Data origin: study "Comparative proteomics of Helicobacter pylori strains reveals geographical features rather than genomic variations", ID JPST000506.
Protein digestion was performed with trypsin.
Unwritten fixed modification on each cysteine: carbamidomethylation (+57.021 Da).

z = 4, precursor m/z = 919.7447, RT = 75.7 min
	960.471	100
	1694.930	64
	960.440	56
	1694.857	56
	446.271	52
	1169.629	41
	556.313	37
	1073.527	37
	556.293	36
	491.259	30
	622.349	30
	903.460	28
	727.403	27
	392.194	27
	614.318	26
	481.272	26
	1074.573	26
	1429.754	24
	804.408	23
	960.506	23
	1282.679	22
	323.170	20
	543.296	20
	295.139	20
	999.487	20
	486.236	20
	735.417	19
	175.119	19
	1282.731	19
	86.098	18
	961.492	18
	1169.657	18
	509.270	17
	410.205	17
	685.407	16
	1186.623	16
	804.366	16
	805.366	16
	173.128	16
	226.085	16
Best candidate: SIQNLKPSMVALITGLSEVPPAGSVLIGVENDSIAR
Posterior probability: 90%
Also possible: none found
Modified residues: none; Elemental formula: C161H275N43O52S; Explained intensity: 49%; Cleavages seen: 10 of 35; Protein: Translation initiation factor IF-2 (infB, P55972); Precursor neutral mass: 3674.950 Da; Stretches of unproven order: S1-L5, K6-A11, I13-V19, P20-A22, G23-V25, V29-D32, S33-A35
What each peak is: y9 = 960.47 | y17 = 1694.93 | y4 = 446.27 | b11 = 1169.63 | b5 = 556.31 | b9-H2O^2 = 491.26 | y8 = 903.46 | y14 = 1429.75 | internal PPAG = 323.17 | y5-H2O = 543.30 | internal PSMVA = 486.24 | y1 = 175.12 | b12 = 1282.73 | immonium L/I = 86.10 | internal PPAGSV = 509.27 | internal PPAGS = 410.21 | y11 = 1186.62 | a2 = 173.13